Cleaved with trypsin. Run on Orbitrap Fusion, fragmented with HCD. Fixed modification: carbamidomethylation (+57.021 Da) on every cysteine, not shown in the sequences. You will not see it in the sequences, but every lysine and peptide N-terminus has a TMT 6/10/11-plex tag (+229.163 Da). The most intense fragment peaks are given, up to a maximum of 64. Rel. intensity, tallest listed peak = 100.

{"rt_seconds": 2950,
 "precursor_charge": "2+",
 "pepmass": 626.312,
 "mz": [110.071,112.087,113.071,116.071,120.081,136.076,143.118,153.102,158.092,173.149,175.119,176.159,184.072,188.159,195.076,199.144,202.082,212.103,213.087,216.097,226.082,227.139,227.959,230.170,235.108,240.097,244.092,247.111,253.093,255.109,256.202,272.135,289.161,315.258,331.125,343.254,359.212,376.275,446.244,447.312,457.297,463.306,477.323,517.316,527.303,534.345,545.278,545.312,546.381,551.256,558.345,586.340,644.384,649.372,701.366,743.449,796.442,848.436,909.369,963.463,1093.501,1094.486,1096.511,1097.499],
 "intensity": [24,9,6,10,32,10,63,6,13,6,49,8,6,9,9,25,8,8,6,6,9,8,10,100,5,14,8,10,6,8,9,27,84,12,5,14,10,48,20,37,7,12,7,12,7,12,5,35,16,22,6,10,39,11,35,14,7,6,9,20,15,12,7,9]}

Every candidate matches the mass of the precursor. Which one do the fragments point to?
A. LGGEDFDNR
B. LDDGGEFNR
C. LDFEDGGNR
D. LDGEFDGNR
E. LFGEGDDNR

A - LGGEDFDNR.

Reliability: very high, 99%
Interpreted peaks: 175.119 is y(1), 289.161 is y(2), 551.256 is y(4), 909.369 is y(8), 343.254 is b(1), 457.297 is b(3), 586.340 is b(4), 701.366 is b(5), 848.436 is b(6), 963.463 is b(7), 158.092 is y(1)-NH3, 272.135 is y(2)-NH3, 315.258 is a(1), 558.345 is a(4), 226.082 is GGE-H2O internal, 244.092 is GGE internal, 112.087 is imm. R-NH3, 120.081 is imm. F, 230.170 is cleaved tag